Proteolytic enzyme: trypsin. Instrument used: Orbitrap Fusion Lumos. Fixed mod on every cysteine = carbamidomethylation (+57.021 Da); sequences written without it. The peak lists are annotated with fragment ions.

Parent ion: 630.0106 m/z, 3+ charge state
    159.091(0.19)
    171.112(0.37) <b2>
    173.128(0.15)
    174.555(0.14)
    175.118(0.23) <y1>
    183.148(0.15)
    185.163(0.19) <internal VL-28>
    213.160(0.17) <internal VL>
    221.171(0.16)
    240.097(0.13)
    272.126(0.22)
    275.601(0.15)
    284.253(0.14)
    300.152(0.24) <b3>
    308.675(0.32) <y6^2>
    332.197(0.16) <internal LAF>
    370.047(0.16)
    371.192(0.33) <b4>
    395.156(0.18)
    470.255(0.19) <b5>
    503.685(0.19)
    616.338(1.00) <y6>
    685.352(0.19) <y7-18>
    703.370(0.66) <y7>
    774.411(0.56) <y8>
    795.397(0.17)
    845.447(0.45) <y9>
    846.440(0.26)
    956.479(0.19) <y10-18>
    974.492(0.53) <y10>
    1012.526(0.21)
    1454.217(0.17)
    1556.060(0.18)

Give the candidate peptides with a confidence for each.
GLEAVLAFLEAASPSISGR (confident)

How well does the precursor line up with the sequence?
m/z (calc) = 630.0107; error = -0.1 ppm.

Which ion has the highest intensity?
That's y6 at m/z 616.338, in other words the last 6 residues (PSISGR), charge 1+.

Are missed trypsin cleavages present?
Missed sites: 0.

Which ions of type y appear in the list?
y1, y6, y7, y8, y9 and y10.